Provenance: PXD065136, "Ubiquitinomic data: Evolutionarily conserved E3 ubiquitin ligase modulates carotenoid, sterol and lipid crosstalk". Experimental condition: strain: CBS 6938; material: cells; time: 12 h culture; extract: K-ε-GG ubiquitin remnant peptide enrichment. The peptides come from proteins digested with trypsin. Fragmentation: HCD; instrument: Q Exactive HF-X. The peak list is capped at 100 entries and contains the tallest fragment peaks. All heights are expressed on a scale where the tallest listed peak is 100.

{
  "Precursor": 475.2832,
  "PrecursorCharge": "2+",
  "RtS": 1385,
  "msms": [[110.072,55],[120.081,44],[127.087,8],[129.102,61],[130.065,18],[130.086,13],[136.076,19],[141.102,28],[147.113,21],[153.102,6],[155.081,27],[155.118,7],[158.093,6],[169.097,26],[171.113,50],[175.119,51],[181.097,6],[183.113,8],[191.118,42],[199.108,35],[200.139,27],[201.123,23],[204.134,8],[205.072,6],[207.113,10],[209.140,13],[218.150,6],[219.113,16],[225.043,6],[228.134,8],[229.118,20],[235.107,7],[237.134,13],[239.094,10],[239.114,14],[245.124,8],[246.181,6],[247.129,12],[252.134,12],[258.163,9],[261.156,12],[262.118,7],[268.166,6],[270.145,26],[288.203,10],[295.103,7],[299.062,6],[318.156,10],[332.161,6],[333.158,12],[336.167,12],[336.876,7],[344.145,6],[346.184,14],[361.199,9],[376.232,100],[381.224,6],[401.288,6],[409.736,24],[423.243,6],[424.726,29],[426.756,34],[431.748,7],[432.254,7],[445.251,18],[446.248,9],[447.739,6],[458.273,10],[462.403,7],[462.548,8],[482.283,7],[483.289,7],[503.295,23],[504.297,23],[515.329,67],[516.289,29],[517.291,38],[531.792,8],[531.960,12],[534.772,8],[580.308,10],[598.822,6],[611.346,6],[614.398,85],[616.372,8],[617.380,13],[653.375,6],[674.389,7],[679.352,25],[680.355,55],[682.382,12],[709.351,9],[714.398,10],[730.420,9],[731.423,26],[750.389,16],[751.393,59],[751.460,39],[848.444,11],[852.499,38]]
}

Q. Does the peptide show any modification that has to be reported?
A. No, nothing to report.

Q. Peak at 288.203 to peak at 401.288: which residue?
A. The observed gap, 113.085, agrees with the residue mass of leucine or isoleucine (L/I), 113.084.

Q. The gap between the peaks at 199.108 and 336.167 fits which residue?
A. Spacing 137.059 -> histidine (H), residue mass 137.059.

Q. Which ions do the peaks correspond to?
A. y1 = 175.119, y2 = 288.203, y3 = 401.288, y4 = 515.329, y5 = 614.398, y6 = 751.460, y6++ = 376.232, y7 = 852.499, y7++ = 426.756, b2 = 199.108, b3 = 336.167, y1-NH3 = 158.093, b2-H2O = 181.097, b3-H2O = 318.156, a2 = 171.113, imm. H = 110.072

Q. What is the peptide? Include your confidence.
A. PTHVNIIR [99%]